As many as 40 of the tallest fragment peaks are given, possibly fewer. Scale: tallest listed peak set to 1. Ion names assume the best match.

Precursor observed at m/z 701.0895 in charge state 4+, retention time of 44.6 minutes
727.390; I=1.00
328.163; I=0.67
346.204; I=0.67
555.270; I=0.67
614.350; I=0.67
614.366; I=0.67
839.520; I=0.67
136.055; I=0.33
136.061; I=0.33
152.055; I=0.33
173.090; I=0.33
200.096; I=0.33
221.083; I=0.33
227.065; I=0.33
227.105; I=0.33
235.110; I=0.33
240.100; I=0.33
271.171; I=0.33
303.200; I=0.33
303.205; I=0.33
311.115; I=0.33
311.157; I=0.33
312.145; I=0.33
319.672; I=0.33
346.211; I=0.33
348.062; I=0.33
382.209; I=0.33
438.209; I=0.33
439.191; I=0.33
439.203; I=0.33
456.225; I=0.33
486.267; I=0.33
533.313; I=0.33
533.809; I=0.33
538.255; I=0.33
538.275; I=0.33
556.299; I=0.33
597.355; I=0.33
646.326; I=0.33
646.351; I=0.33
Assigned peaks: 614.366 y5, 839.520 y7 +PK, 533.313 y9²⁺ +PE, 646.351 y11²⁺ +PE, 328.163 b3 +QQA, 456.225 b4 +Q, 727.390 b7 +VTA, 240.100 b2-NH3, 438.209 b4-H2O, 439.191 b4-NH3, 538.255 b5-NH3
Top candidate: QQAQVTAAEDTAS(ph)EPEPEPKPVDRK, 40%; alternatively QQAQVTAAEDT(ph)ASEPEPEPKPVDRK, 25%; alternatively QQAQVT(ph)AAEDTASEPEPEPKPVDRK, 25%
Organism: Chlamydomonas reinhardtii; Measured neutral mass: 2800.329 Da

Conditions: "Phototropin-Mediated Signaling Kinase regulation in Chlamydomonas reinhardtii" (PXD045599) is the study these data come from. Sample origin: Chlamydomonas reinhardtii. Cleavage enzyme: trypsin. The instrument used was TripleTOF 5600.